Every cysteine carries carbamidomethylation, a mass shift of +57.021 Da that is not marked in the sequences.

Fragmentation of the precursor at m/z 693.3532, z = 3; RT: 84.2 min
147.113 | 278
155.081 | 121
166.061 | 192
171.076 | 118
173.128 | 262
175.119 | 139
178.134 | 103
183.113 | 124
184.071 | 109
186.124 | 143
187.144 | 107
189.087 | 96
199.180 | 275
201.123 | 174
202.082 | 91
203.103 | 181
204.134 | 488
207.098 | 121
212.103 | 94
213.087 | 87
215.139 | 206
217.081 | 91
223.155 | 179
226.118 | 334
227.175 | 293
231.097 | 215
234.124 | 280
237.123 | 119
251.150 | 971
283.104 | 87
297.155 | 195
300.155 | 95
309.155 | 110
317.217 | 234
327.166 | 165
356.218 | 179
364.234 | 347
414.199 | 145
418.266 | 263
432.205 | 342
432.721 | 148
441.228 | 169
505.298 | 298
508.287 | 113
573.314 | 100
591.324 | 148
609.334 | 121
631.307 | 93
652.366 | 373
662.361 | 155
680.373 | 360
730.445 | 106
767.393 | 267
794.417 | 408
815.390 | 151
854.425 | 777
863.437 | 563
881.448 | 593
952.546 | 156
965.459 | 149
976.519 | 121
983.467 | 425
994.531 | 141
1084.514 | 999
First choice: LHLGSTANSLTESDFSTLGK
Conf.: 99%
Alternative assignments: -
Chemical formula: C89H144N24O33 | Monoisotopic mass: 2077.0328 Da | Bonds covered: 17 of 19 | Protein: vesicle-fusing ATPase (vps4b, A0A8C4EU96) | Protein positions: 377-396 | Protein's organism: Dicentrarchus labrax | Measured neutral mass: 2077.038 Da
Fragment assignments:
147.113  y1+
171.076  internal-ST-H2O
184.071  internal-NS-H2O
186.124  y2-H2O+
187.144  internal-LT-CO
189.087  internal-ST
201.123  y4-NH3++
202.082  internal-NS
203.103  internal-TE-CO
204.134  y2+
213.087  internal-TE-H2O
215.139  internal-LT
217.081  internal-ES
223.155  a2+
231.097  internal-TE
251.150  b2+
317.217  y3+
364.234  b3+
418.266  y4+
441.228  b9++
505.298  y5+
508.287  b5+
591.324  b6-H2O+
609.334  b6+
652.366  y6+
662.361  b7-H2O+
680.373  b7+
767.393  y7+
794.417  b8+
854.425  y8+
863.437  b9-H2O+
881.448  b9+
965.459  y9-H2O+
976.519  b10-H2O+
983.467  y9+
994.531  b10+
1084.514  y10+

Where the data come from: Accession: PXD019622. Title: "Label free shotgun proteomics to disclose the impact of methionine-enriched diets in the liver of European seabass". The analysed material came from Dicentrarchus labrax. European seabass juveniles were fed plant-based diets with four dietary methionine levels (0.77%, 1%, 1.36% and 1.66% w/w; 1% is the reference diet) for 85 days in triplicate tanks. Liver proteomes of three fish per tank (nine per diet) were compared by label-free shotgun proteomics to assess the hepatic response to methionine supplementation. The sample: material: liver; time: 85 days of feeding. Digestion: trypsin. Source instrument: Q Exactive.